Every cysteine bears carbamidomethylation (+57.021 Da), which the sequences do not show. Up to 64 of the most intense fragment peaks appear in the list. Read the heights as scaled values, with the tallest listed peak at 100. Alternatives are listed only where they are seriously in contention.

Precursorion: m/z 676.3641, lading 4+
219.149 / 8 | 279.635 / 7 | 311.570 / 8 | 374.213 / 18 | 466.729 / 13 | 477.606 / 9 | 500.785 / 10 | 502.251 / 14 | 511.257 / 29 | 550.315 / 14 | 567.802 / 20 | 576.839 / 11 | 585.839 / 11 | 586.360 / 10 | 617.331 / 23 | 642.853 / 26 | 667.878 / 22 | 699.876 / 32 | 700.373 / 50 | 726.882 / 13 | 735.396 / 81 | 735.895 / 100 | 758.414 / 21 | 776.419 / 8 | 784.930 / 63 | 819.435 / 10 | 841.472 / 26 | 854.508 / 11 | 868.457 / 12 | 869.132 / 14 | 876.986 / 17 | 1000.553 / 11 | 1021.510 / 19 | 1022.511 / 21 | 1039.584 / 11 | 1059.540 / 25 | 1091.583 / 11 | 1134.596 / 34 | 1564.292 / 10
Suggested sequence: VFM[+15.9949]KPETTALVANNAVNKGDVLGAAR
Probability correct: 99%
Modifications: oxidation on M3 | Elemental formula: C117H196N34O37S | Bond coverage: 14 of 25
Ions assigned:
219.15  a2
374.21  y4
466.73  b8-H2O(2+)
500.79  y10(2+)
502.25  b9-H2O(2+)
511.26  b9(2+)
550.32  y11(2+)
567.80  b10(2+)
585.84  y12(2+)
586.36  y6
617.33  b11(2+)
642.85  y13(2+)
699.88  y14(2+)
700.37  y14(2+) 13C
726.88  y15-NH3(2+)
735.40  y15(2+)
735.90  y15(2+) 13C
758.41  y8
776.42  y16-NH3(2+)
784.93  y16(2+)
819.44  y24(3+)
841.47  y17(2+)
868.46  y25(3+)
876.99  y18(2+)
1000.55  y10
1021.51  b9
1022.51  b9 13C
1134.60  b10

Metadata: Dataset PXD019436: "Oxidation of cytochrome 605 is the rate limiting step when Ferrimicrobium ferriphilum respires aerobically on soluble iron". In terms of species, the sample is from Ferrimicrobium acidiphilum DSM 19497. Recorded for this sample: strain: DSM 19497; material: cells. The peptides come from proteins digested with trypsin. Tandem mass spectra were obtained on Orbitrap Fusion by means of HCD fragmentation.